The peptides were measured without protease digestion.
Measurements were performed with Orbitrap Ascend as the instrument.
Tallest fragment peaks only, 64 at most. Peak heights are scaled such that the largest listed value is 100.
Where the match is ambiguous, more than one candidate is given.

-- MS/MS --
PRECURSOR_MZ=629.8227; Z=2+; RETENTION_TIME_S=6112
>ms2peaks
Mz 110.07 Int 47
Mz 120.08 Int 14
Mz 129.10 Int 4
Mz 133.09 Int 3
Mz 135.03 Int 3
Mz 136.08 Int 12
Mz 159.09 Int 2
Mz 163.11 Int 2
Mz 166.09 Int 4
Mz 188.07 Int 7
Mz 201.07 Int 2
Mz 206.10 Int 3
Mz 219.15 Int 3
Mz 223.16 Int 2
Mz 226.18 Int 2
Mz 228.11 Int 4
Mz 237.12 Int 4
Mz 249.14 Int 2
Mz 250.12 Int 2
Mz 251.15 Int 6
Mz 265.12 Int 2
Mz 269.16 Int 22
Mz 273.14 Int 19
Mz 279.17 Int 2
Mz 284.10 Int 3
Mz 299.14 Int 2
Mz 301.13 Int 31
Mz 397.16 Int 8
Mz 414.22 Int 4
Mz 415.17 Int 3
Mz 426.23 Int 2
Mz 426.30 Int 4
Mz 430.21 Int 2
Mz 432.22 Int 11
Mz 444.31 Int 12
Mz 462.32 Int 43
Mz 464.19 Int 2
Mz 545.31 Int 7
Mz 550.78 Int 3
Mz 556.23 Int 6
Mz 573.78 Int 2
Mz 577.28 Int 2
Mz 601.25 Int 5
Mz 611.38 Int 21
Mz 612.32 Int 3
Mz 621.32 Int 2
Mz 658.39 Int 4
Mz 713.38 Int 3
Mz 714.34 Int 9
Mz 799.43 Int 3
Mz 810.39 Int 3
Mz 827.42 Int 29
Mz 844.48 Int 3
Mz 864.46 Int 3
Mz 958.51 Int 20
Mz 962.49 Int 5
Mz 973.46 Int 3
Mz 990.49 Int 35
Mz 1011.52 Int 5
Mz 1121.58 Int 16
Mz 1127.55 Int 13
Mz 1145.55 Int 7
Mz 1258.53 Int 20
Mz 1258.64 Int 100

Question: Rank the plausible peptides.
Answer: HYNWLIYHL
How sure: high, 99%
Close rivals: -

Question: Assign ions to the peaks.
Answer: y(2) = 269.16 | y(3) = 432.22 | y(4) = 545.31 | y(5) = 658.39 | y(6) = 844.48 | y(7) = 958.51 | y(8) = 1121.58 | b(2) = 301.13 | b(3) = 415.17 | b(4) = 601.25 | b(5) = 714.34 | b(6) = 827.42 | b(6)++ = 414.22 | b(7) = 990.49 | b(8) = 1127.55 | y(2)-H2O = 251.15 | b(3)-H2O = 397.16 | b(6)-NH3 = 810.39 | b(7)-NH3 = 973.46 | a(2) = 273.14 | a(6) = 799.43 | a(7) = 962.49 | precursor = 1258.64 | internal YNW = 464.19 | internal YNWL = 577.28 | imm(H) = 110.07 | imm(Y) = 136.08 | imm(W) = 159.09

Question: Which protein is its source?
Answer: ATP-dependent DNA/RNA helicase DHX36 (DHX36, Q9H2U1), residues 882 to 890.

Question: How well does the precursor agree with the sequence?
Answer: The calculated m/z is 629.8220, so the error is +1.1 ppm.

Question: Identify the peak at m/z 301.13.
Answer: Identity of m/z 301.13: b(2) - the first 2 residues (HY), charge 1+.

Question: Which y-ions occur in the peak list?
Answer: y2, y3, y4, y5, y6, y7 and y8.